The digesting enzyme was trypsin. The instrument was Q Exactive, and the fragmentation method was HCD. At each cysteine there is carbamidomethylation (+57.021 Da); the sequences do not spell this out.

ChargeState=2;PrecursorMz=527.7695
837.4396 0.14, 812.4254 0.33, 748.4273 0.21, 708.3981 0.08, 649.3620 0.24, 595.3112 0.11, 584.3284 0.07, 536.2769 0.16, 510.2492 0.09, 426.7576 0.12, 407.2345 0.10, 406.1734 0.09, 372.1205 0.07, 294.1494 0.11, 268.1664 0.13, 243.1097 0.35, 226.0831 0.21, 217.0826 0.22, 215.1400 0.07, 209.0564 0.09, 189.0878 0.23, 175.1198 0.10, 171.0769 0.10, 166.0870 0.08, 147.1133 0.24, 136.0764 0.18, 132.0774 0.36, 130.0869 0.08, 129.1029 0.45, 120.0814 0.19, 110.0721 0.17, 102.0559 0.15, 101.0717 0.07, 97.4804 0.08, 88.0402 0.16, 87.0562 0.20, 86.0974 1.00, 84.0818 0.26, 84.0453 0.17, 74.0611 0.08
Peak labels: 147.1133 -> y1+ +K; 294.1494 -> y2+ +M[+15.9949]; 407.2345 -> y3+ +I; 536.2769 -> y4+ +E; 649.3620 -> y5+ +L; 812.4254 -> y6+ +Y; 243.1097 -> b2+ +NQ; 406.1734 -> b3+ +Y; 129.1029 -> y1-H2O+; 130.0869 -> y1-NH3+; 748.4273 -> y6-CH4SO+; 226.0831 -> b2-NH3+; 87.0562 -> a1+; 84.0453 -> E-H2O immonium; 84.0818 -> K-NH3 immonium; 86.0974 -> L/I immonium; 101.0717 -> Q immonium; 102.0559 -> E immonium; 136.0764 -> Y immonium
First choice: NQYLEIM[+15.9949]K
Confidence: 0.99
Calculated mass: 1053.5165 Da
Mass error: +7.5 ppm
Intensity explained: 63%
Bond coverage: 6 of 7
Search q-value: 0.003
Neutral mass: 1053.524 Da
Order not fixed by the main ion series: N1-Q2